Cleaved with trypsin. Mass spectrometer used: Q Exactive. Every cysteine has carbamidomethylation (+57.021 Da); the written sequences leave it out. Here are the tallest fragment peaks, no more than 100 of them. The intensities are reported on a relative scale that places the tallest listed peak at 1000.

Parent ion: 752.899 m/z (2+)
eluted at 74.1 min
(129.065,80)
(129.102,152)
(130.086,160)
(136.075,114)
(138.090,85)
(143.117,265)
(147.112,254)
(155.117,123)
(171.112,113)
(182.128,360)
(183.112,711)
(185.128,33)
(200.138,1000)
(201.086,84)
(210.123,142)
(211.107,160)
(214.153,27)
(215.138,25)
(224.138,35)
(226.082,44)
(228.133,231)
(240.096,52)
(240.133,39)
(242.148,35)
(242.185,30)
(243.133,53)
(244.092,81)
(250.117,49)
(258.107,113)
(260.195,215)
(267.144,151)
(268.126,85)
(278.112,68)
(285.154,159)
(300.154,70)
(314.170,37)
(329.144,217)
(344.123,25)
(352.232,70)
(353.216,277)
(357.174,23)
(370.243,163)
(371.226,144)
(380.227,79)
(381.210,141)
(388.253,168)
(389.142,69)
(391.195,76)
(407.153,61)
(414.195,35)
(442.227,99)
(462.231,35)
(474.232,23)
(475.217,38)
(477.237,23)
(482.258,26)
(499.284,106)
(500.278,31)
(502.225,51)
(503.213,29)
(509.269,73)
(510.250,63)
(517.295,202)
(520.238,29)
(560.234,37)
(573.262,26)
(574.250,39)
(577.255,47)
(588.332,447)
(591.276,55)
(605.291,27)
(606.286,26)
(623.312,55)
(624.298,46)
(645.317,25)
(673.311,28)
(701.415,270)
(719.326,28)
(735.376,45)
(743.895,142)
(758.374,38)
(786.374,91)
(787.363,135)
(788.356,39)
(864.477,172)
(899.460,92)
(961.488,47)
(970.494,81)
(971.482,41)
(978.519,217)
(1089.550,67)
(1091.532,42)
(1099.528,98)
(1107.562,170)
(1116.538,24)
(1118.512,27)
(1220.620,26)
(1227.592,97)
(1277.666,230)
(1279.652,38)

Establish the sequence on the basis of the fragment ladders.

For precursor m/z 752.899 and charge 2+: neutral mass 1503.783 Da.

y series | from C-terminus | start H2O + H+ (19.018):
y1 147.112: +128.094 = K
y2 260.195: +113.083 = L/I
y3 388.253: +128.058 = Q
y4 517.295: +129.042 = E
y5 588.332: +71.037 = A
y6 701.415: +113.083 = L/I
y7 864.477: +163.062 = Y
y8 978.519: +114.042 = N
y9 1107.562: +129.043 = E
y11 1277.666: +170.104 = maybe A + V, or G + L/I; order not shown
From the end of the y ladder to the whole peptide (MH+): 227.12 = maybe A + R, or L/I + N, or Q + V; order not shown

The b series goes from the N-terminus, and its starting value is a proton (1.007):
b2 228.133: +227.126 = maybe A + R, or L/I + N, or Q + V; order not shown
b3 285.154: +57.021 = G

Joining the ladders at b 285.154 and y 1107.562: 113.08 = L/I

What the steps support is {227.126}GLENYLAEQLK; they leave the rest open. L stands for leucine or isoleucine, which have the same mass.

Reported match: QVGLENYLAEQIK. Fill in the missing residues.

The gap of 227.126 is QV, calculated 227.127.
Calculated mass 1503.793 Da; observed 1503.783 Da.

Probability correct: 99%
Labelled peaks:
147.112 → y1
260.195 → y2
388.253 → y3
517.295 → y4
588.332 → y5
701.415 → y6
864.477 → y7
978.519 → y8
1107.562 → y9
1277.666 → y11
228.133 → b2
285.154 → b3
129.102 → y1-H2O
130.086 → y1-NH3
242.185 → y2-H2O
370.243 → y3-H2O
371.226 → y3-NH3
499.284 → y4-H2O
961.488 → y8-NH3
1089.550 → y9-H2O
210.123 → b2-H2O
211.107 → b2-NH3
267.144 → b3-H2O
268.126 → b3-NH3
380.227 → b4-H2O
381.210 → b4-NH3
509.269 → b5-H2O
510.250 → b5-NH3
623.312 → b6-H2O
624.298 → b6-NH3
786.374 → b7-H2O
787.363 → b7-NH3
899.460 → b8-H2O
970.494 → b9-H2O
971.482 → b9-NH3
1099.528 → b10-H2O
1227.592 → b11-H2O
200.138 → a2
743.895 → prec-H2O(2+)
143.117 → int(GL-CO)
171.112 → int(GL)
185.128 → int(LA)
201.086 → int(AE)
214.153 → int(QI-CO)
215.138 → int(LE-CO)
226.082 → int(EN-H2O)
240.096 → int(EQ-H2O)
242.148 → int(QI)
243.133 → int(LE)
244.092 → int(EN)
250.117 → int(NY-CO)
258.107 → int(EQ)
278.112 → int(NY)
300.154 → int(GLE)
314.170 → int(LAE)
329.144 → int(AEQ)
357.174 → int(LEN)
389.142 → int(ENY-H2O)
391.195 → int(NYL)
407.153 → int(ENY)
414.195 → int(GLEN)
442.227 → int(LAEQ)
462.231 → int(NYLA)
520.238 → int(LENY)
136.075 → immonium Y